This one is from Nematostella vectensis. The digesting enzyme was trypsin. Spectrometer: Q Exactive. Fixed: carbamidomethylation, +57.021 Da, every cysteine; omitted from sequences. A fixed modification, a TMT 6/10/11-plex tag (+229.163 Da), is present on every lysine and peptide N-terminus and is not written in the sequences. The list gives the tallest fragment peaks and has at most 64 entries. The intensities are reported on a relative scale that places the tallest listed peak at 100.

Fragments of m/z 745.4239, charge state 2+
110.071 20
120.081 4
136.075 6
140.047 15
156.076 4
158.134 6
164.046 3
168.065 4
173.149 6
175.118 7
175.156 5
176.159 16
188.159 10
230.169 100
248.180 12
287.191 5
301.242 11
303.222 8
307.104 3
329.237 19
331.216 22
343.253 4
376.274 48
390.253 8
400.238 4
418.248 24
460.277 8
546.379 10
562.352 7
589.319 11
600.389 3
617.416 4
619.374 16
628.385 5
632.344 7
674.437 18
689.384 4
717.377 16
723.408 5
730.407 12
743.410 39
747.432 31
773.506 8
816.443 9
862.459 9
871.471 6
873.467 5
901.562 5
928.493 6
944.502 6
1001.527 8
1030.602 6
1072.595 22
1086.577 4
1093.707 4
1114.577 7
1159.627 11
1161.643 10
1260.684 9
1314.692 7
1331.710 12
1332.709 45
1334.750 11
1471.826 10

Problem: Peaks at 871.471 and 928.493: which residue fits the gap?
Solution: The residue mass of glycine (G) is 57.021, which matches the gap of 57.022.

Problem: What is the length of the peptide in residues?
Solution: Number of residues: 9.

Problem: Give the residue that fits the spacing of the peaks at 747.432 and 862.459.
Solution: The interval measures 115.027 and matches aspartate (D), residue mass 115.027.

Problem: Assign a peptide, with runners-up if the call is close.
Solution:
- TSPLDQGWK	99%

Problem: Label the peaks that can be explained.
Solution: intact tag at 230.17, a1 at 303.22, b1 at 331.22, y1 at 376.27, a2 at 390.25, b2-H2O at 400.24, b2 at 418.25, y2 at 562.35, a4 at 600.39, y3 at 619.37, b4 at 628.39, y4-NH3 at 730.41, b5 at 743.41, y4 at 747.43, y5 at 862.46, b6 at 871.47, b7 at 928.49, y7 at 1072.60, a8 at 1086.58, b8 at 1114.58, y8 at 1159.63